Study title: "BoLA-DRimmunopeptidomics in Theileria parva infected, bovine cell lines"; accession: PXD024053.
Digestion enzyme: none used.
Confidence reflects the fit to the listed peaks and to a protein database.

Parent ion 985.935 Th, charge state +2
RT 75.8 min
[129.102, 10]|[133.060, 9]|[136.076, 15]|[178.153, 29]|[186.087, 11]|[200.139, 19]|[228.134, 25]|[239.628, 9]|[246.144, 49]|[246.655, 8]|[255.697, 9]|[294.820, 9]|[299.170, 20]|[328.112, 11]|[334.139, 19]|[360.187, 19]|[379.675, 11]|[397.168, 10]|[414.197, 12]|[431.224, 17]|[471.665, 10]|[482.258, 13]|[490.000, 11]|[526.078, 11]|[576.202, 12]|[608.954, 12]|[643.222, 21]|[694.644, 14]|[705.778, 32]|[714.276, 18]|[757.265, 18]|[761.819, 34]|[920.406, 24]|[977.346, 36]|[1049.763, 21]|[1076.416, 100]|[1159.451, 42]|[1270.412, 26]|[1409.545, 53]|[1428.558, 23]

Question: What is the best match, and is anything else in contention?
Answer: DPDEGENGYVTYSIANLN - 0.99

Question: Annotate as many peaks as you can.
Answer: 133.060 y(1); 246.144 y(2); 360.187 y(3); 431.224 y(4); 328.112 b(3); 643.222 b(6); 757.265 b(7); 977.346 b(9); 1076.416 b(10); 228.134 y(2)-H2O; 414.197 y(4)-NH3; 1159.451 b(11)-H2O; 1409.545 b(13)-H2O; 186.087 internal AN; 299.170 internal IAN; 136.076 immonium Y

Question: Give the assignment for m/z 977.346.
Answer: The peak at m/z 977.346 comes from b(9), that is, the first 9 residues (DPDEGENGY), charge 1+.

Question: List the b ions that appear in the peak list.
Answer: b3, b6, b7, b9 and b10.